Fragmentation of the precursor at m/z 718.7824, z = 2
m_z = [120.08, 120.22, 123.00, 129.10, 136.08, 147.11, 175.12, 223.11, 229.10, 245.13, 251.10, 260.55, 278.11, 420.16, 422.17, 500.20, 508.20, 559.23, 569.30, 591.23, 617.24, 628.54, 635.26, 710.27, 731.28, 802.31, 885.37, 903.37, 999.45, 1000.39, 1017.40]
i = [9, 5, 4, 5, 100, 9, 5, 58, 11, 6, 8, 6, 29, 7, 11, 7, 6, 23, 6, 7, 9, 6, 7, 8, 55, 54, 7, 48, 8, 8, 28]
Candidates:
* C[Pyro-carbamidomethyl]IYNTAGDHC[Carbamidomethyl]DK | 0.70
* something else | 0.30
Precursor neutral mass: 1435.550 Da
Annotation: y1-H2O at 129.10 | immonium Y at 136.08 | y1 at 147.11 | a2 at 229.10 | YN internal at 278.11 | b3 at 420.16 | y3 at 422.17 | y9-H2O++ at 500.20 | b9++ at 508.20 | y4 at 559.23 | b5-H2O at 617.24 | b5 at 635.26 | parent-NH3++ at 710.27 | y6 at 731.28 | y7 at 802.31 | y8 at 903.37 | y9-NH3 at 1000.39 | y9 at 1017.40

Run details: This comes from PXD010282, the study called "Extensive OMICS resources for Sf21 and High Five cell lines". Organisms in this study: Spodoptera frugiperda and Trichoplusia ni. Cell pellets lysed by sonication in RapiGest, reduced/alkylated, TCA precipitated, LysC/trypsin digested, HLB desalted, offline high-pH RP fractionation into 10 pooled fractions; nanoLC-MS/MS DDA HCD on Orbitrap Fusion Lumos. Sample details: strain: High Five; material: cells; extract: tryptic peptides, high pH reversed-phase prefractionated; method: MaxQuant Andromeda peak list, HCD FTMS. Peptides were generated by digestion with trypsin. Fragment m/z values are singly charged equivalents where a charge could be assigned, and as recorded otherwise.